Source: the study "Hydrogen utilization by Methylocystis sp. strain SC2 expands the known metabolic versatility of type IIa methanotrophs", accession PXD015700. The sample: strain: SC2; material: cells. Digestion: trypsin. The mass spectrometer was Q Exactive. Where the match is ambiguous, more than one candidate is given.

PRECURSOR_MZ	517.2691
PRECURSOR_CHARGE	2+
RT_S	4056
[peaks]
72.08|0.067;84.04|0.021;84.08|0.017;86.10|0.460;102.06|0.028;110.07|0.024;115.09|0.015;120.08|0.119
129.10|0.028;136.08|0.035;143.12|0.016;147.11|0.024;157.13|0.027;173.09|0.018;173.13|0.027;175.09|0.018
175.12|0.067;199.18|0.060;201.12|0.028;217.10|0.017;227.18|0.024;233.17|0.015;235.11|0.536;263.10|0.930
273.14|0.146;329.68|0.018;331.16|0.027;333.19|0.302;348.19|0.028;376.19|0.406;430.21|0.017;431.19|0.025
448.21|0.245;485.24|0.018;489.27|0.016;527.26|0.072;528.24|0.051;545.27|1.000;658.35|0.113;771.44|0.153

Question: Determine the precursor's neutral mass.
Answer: Neutral mass = 2 × (m/z − 1.00728) = 1032.524 Da.

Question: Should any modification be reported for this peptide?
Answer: No.

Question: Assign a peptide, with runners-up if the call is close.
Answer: DFLLPDGTR, secure

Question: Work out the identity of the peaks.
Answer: {"175.12": "y1", "333.19": "y3", "448.21": "y4", "545.27": "y5", "273.14": "y5++", "658.35": "y6", "329.68": "y6++", "771.44": "y7", "263.10": "b2", "376.19": "b3", "489.27": "b4", "430.21": "y4-H2O", "431.19": "y4-NH3", "527.26": "y5-H2O", "528.24": "y5-NH3", "235.11": "a2", "348.19": "a3", "199.18": "int LL-CO", "227.18": "int LL", "86.10": "Imm-L/I", "120.08": "Imm-F"}